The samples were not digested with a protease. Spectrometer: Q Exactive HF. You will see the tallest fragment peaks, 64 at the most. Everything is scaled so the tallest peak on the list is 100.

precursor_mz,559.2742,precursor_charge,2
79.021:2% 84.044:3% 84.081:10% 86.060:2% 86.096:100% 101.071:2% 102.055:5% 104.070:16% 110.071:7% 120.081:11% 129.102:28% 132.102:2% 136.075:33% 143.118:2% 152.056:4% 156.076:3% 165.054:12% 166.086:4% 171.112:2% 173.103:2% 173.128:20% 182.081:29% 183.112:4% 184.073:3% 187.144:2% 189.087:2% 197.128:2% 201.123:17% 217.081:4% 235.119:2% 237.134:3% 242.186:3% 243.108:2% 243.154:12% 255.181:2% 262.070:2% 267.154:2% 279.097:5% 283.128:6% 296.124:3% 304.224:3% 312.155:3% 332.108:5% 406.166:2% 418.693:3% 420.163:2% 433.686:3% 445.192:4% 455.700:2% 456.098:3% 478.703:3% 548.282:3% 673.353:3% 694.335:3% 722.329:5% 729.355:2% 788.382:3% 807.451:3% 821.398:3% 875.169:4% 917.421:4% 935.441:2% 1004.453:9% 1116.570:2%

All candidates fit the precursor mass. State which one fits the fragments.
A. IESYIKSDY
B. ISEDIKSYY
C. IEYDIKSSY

The peptide is ISEDIKSYY (B). Count the b and y ions that match: 3 for A, 7 for B and 2 for C.

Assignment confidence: 0.99
Assignments: 84.044 -> immonium E-H2O, 84.081 -> immonium K-NH3, 86.096 -> immonium L/I, 102.055 -> immonium E, 136.075 -> immonium Y, 173.128 -> a2, 182.081 -> y1, 183.112 -> b2-H2O, 189.087 -> int(SE-CO), 201.123 -> b2, 217.081 -> int(SE), 242.186 -> int(IK), 312.155 -> b3-H2O, 332.108 -> int(SED), 445.192 -> b4, 673.353 -> y5, 788.382 -> y6, 917.421 -> y7, 1004.453 -> y8